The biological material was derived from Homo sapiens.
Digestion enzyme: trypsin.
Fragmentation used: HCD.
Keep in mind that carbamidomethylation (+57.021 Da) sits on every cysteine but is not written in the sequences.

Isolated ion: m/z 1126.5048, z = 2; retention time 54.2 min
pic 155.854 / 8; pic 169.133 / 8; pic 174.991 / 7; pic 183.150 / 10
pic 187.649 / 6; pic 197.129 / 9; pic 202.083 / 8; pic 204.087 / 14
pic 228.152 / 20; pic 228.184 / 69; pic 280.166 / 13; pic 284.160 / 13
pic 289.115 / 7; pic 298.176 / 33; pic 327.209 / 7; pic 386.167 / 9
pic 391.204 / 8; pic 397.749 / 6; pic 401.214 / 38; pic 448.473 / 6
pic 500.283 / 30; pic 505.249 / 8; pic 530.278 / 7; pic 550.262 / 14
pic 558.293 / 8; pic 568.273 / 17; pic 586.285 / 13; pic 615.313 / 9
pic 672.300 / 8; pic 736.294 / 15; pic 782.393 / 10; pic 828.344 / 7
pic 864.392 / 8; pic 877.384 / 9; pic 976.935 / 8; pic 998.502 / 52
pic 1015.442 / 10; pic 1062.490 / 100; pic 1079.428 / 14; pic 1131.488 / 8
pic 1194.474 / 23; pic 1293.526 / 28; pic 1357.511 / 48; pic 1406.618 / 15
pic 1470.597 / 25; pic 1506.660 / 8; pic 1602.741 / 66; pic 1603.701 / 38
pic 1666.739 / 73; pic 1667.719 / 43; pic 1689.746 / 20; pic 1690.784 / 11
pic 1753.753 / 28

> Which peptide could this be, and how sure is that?
SGGSPLSPVIYDSDM[Oxidation]DDVPER
Assignment confidence: near certain

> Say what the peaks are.
y3 +PER = 401.21, y4 +V = 500.28, y5 +D = 615.31, y7 +M[Oxidation]D = 877.38, y9 +SD = 1079.43, y10 +D = 1194.47, y11 +Y = 1357.51, y12 +I = 1470.60, y14 +PV = 1666.74, y15 +S = 1753.75, b3 +SGG = 202.08, b4 +S = 289.12, b5 +P = 386.17, b7 +LS = 586.29, b9 +PV = 782.39, y11-CH4SO = 1293.53, b7-H2O = 568.27, int. SPL-H2O = 280.17, int. SPV = 284.16, int. SPL = 298.18

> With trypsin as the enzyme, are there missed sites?
None were missed.